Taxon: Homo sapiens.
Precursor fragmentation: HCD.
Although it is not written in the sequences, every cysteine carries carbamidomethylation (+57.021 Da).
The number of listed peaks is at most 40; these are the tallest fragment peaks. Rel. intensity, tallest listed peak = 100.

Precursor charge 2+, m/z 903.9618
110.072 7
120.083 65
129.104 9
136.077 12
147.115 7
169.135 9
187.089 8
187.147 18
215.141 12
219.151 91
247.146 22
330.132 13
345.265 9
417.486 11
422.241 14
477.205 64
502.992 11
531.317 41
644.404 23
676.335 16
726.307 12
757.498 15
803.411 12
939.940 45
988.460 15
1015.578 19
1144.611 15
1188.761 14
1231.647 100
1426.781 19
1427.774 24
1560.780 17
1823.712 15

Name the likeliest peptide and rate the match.
FVDDVSEEELLGDVLK - 99%

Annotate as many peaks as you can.
120.083: F immonium, 129.104: y1-H2O, 147.115: y1, 219.151: a2, 247.146: b2, 330.132: internal VDD, 477.205: b4, 531.317: y5, 644.404: y6, 757.498: y7, 1015.578: y9, 1144.611: y10, 1231.647: y11, 1560.780: y14

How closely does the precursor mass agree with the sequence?
The expected m/z is 903.9540, making the error +8.6 ppm.

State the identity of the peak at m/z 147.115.
The ion at m/z 147.115 is y1, corresponding to the last residue (K), charge 1+.